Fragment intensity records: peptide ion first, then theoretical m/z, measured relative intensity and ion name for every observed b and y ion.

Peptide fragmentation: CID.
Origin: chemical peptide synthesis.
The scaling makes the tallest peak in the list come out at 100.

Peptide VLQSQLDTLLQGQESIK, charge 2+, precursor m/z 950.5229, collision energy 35
-----
mz=1753.933 i=7 ann=b16
mz=1640.849 i=4 ann=b15
mz=1559.828 i=16 ann=y14
mz=1553.817 i=10 ann=b14
mz=1472.796 i=7 ann=y13
mz=1424.774 i=15 ann=b13
mz=1344.737 i=32 ann=y12
mz=1296.716 i=8 ann=b12
mz=1239.694 i=38 ann=b11
mz=1231.653 i=53 ann=y11
mz=1116.626 i=30 ann=y10
mz=1111.636 i=53 ann=b10
mz=1015.578 i=24 ann=y9
mz=998.552 i=47 ann=b9
mz=902.494 i=91 ann=y8
mz=900.989 i=4 ann=y16++
mz=885.468 i=22 ann=b8
mz=844.447 i=15 ann=y15++
mz=789.410 i=68 ann=y7
mz=784.420 i=13 ann=b7
mz=672.872 i=2 ann=y12++
mz=669.393 i=16 ann=b6
mz=661.352 i=100 ann=y6
mz=604.330 i=8 ann=y5
mz=556.309 i=12 ann=b5
mz=476.271 i=13 ann=y4
mz=428.250 i=5 ann=b4
mz=347.229 i=9 ann=y3
mz=341.218 i=4 ann=b3
-----

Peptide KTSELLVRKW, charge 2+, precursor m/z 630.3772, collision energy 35
-----
mz=1131.652 i=23 ann=y9
mz=1055.657 i=5 ann=b9
mz=1030.604 i=28 ann=y8
mz=943.572 i=8 ann=y7
mz=927.562 i=23 ann=b8
mz=814.530 i=24 ann=y6
mz=771.461 i=11 ann=b7
mz=701.446 i=38 ann=y5
mz=672.393 i=8 ann=b6
mz=588.362 i=25 ann=y4
mz=566.330 i=58 ann=y9++
mz=559.309 i=25 ann=b5
mz=528.332 i=100 ann=b9++
mz=515.806 i=12 ann=y8++
mz=489.293 i=21 ann=y3
mz=472.290 i=3 ann=y7++
mz=464.285 i=6 ann=b8++
mz=446.225 i=4 ann=b4
mz=407.769 i=4 ann=y6++
mz=386.234 i=4 ann=b7++
mz=333.192 i=8 ann=y2
mz=317.182 i=2 ann=b3
mz=230.150 i=3 ann=b2
mz=205.097 i=3 ann=y1
-----

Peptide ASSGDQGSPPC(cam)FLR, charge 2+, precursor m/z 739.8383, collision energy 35
-----
mz=1304.558 i=4 ann=b13
mz=1233.568 i=1 ann=y11
mz=1176.547 i=1 ann=y10
mz=1061.520 i=8 ann=y9
mz=1044.405 i=3 ann=b11
mz=933.461 i=20 ann=y8
mz=876.440 i=10 ann=y7
mz=789.408 i=100 ann=y6
mz=704.320 i=1 ann=y13++
mz=692.355 i=5 ann=y5
mz=690.269 i=24 ann=b8
mz=660.804 i=6 ann=y12++
mz=617.288 i=3 ann=y11++
mz=603.237 i=2 ann=b7
mz=595.302 i=1 ann=y4
mz=588.777 i=1 ann=y10++
mz=546.215 i=4 ann=b6
mz=435.271 i=4 ann=y3
mz=418.157 i=3 ann=b5
mz=288.203 i=1 ann=y2
-----

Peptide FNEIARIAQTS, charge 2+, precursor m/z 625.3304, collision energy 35
-----
mz=1043.563 i=83 ann=b9
mz=988.542 i=21 ann=y9
mz=915.505 i=88 ann=b8
mz=859.500 i=28 ann=y8
mz=844.468 i=49 ann=b7
mz=746.416 i=52 ann=y7
mz=731.383 i=26 ann=b6
mz=675.378 i=27 ann=y6
mz=575.282 i=9 ann=b5
mz=572.809 i=100 ann=b10++
mz=551.796 i=2 ann=y10++
mz=522.285 i=41 ann=b9++
mz=519.277 i=12 ann=y5
mz=504.245 i=17 ann=b4
mz=494.775 i=3 ann=y9++
mz=458.256 i=4 ann=b8++
mz=430.253 i=1 ann=y8++
mz=406.193 i=7 ann=y4
mz=391.161 i=22 ann=b3
mz=373.711 i=4 ann=y7++
mz=335.156 i=19 ann=y3
mz=262.119 i=17 ann=b2
mz=207.098 i=17 ann=y2
-----

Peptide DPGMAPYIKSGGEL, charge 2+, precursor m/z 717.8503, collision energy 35
-----
mz=1174.556 i=3 ann=b12
mz=1165.592 i=3 ann=y11
mz=1117.535 i=1 ann=b11
mz=1060.513 i=2 ann=b10
mz=1034.552 i=35 ann=y10
mz=973.481 i=3 ann=b9
mz=963.515 i=100 ann=y9
mz=866.462 i=2 ann=y8
mz=845.386 i=10 ann=b8
mz=732.302 i=3 ann=b7
mz=703.398 i=11 ann=y7
mz=660.337 i=26 ann=y13++
mz=652.303 i=55 ann=b13++
mz=611.810 i=5 ann=y12++
mz=590.314 i=11 ann=y6
mz=587.782 i=42 ann=b12++
mz=583.300 i=3 ann=y11++
mz=569.239 i=14 ann=b6
mz=559.271 i=6 ann=b11++
mz=530.760 i=4 ann=b10++
mz=517.779 i=5 ann=y10++
mz=487.244 i=6 ann=b9++
mz=482.261 i=7 ann=y9++
mz=472.186 i=63 ann=b5
mz=462.219 i=1 ann=y5
mz=401.149 i=12 ann=b4
mz=375.187 i=4 ann=y4
mz=318.166 i=2 ann=y3
mz=270.108 i=8 ann=b3
mz=261.145 i=1 ann=y2
mz=213.087 i=3 ann=b2
-----

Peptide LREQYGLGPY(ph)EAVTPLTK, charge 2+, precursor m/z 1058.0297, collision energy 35
-----
mz=1968.947 i=3 ann=b17
mz=1867.899 i=11 ann=b16
mz=1845.867 i=2 ann=y16
mz=1754.815 i=3 ann=b15
mz=1716.824 i=3 ann=y15
mz=1657.762 i=47 ann=b14
mz=1588.766 i=17 ann=y14
mz=1556.714 i=91 ann=b13
mz=1457.646 i=16 ann=b12
mz=1425.703 i=38 ann=y13
mz=1386.609 i=22 ann=b11
mz=1368.681 i=11 ann=y12
mz=1257.566 i=8 ann=b10
mz=1255.597 i=73 ann=y11
mz=1198.576 i=24 ann=y10
mz=1101.523 i=7 ann=y9
mz=1014.537 i=33 ann=b9
mz=1001.488 i=25 ann=y17++
mz=984.977 i=37 ann=b17++
mz=934.453 i=5 ann=b16++
mz=923.437 i=4 ann=y16++
mz=917.484 i=55 ann=b8
mz=877.911 i=14 ann=b15++
mz=860.462 i=100 ann=b7
mz=858.493 i=10 ann=y8
mz=829.385 i=13 ann=b14++
mz=794.887 i=1 ann=y14++
mz=778.861 i=11 ann=b13++
mz=747.378 i=15 ann=b6
mz=729.451 i=20 ann=y7
mz=713.355 i=3 ann=y13++
mz=693.808 i=5 ann=b11++
mz=690.357 i=23 ann=b5
mz=684.844 i=38 ann=y12++
mz=658.413 i=8 ann=y6
mz=629.287 i=6 ann=b10++
mz=628.302 i=2 ann=y11++
mz=599.791 i=3 ann=y10++
mz=559.345 i=34 ann=y5
mz=551.265 i=5 ann=y9++
mz=527.294 i=22 ann=b4
mz=458.297 i=76 ann=y4
mz=399.235 i=8 ann=b3
mz=361.245 i=2 ann=y3
-----

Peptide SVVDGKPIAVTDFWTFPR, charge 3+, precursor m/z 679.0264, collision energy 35
-----
mz=1329.705 i=3 ann=b13
mz=1182.636 i=8 ann=b12
mz=1168.579 i=2 ann=y9
mz=1069.510 i=14 ann=y8
mz=1067.609 i=5 ann=b11
mz=974.520 i=2 ann=y17++
mz=968.462 i=22 ann=y7
mz=966.562 i=17 ann=b10
mz=930.980 i=12 ann=b17++
mz=924.986 i=100 ann=y16++
mz=882.454 i=37 ann=b16++
mz=875.452 i=21 ann=y15++
mz=867.493 i=41 ann=b9
mz=853.436 i=26 ann=y6
mz=817.938 i=12 ann=y14++
mz=808.920 i=71 ann=b15++
mz=796.456 i=16 ann=b8
mz=789.427 i=3 ann=y13++
mz=758.396 i=36 ann=b14++
mz=725.380 i=11 ann=y12++
mz=706.367 i=61 ann=y5
mz=683.372 i=2 ann=b7
mz=665.356 i=37 ann=b13++
mz=620.311 i=8 ann=y10++
mz=591.822 i=40 ann=b12++
mz=586.320 i=14 ann=b6
mz=584.793 i=14 ann=y9++
mz=535.259 i=16 ann=y8++
mz=534.308 i=13 ann=b11++
mz=520.288 i=58 ann=y4
mz=484.735 i=8 ann=y7++
mz=483.785 i=8 ann=b10++
mz=458.225 i=3 ann=b5
mz=434.250 i=3 ann=b9++
mz=427.221 i=8 ann=y6++
mz=419.240 i=66 ann=y3
mz=401.203 i=8 ann=b4
mz=398.732 i=1 ann=b8++
mz=353.687 i=6 ann=y5++
mz=286.176 i=5 ann=b3
mz=272.172 i=22 ann=y2
-----

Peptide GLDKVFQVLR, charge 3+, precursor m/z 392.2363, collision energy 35
-----
mz=788.430 i=2 ann=b7
mz=660.372 i=2 ann=b6
mz=515.330 i=4 ann=y4
mz=513.303 i=2 ann=b5
mz=502.798 i=100 ann=y8++
mz=445.285 i=3 ann=y7++
mz=444.253 i=4 ann=b8++
mz=387.271 i=9 ann=y3
mz=381.237 i=2 ann=y6++
mz=331.703 i=4 ann=y5++
mz=330.689 i=3 ann=b6++
mz=288.203 i=8 ann=y2
mz=286.140 i=1 ann=b3
mz=258.169 i=2 ann=y4++
mz=175.119 i=2 ann=y1
mz=171.113 i=10 ann=b2
-----